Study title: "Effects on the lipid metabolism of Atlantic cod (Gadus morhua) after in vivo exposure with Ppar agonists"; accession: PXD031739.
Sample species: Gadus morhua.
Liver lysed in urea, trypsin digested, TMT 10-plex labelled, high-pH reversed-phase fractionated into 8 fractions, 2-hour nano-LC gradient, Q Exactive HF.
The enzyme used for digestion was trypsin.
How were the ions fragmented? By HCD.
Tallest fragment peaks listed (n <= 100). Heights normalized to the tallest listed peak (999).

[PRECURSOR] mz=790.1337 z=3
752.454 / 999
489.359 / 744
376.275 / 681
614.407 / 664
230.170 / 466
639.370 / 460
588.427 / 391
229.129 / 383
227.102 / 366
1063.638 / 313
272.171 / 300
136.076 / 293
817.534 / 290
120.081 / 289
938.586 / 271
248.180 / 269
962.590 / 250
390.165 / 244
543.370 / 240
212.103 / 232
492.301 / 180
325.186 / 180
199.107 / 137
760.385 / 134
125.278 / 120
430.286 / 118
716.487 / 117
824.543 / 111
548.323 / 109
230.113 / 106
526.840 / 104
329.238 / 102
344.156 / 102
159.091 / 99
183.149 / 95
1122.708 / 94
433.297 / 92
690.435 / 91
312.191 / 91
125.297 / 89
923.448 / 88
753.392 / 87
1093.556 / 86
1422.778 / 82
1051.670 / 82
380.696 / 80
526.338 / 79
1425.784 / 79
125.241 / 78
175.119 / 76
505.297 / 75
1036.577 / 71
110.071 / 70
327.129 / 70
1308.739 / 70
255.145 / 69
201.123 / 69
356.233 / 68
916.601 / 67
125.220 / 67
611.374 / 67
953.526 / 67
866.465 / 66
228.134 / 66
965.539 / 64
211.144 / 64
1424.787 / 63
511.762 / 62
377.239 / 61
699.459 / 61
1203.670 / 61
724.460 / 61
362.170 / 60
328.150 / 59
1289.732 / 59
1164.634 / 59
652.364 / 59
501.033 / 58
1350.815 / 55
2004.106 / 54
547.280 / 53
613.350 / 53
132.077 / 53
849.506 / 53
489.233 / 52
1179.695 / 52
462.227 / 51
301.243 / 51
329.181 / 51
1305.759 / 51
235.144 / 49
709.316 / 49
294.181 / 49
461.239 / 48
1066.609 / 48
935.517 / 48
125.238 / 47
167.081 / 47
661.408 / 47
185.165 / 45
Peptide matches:
* (tmt)-VYFLPITPEYVTQVIK(tmt), 99%
Modifications: a TMT 6/10/11-plex tag on the N-terminus and a TMT 6/10/11-plex tag on K16
Chemical formula: C110[13C]8H184N20[15N]2O28
Calculated mass: 2367.3860 Da
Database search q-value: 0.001
Taxon: Gadus morhua
Fragment assignments:
376.275,y1
489.359,y2
588.427,y3
716.487,y4
817.534,y5
916.601,y6
1305.759,y9
329.238,b1
492.301,b2
639.370,b3
752.454,b4
849.506,b5
962.590,b6
1063.638,b7
1289.732,b9
699.459,y4-NH3
301.243,a1
611.374,a3
724.460,a4
294.181,internal PIT-H2O
312.191,internal PIT
328.150,internal TPE
329.181,internal VTQ
390.165,internal PEY
489.233,internal PEYV
120.081,immonium F
136.076,immonium Y
230.170,whole tag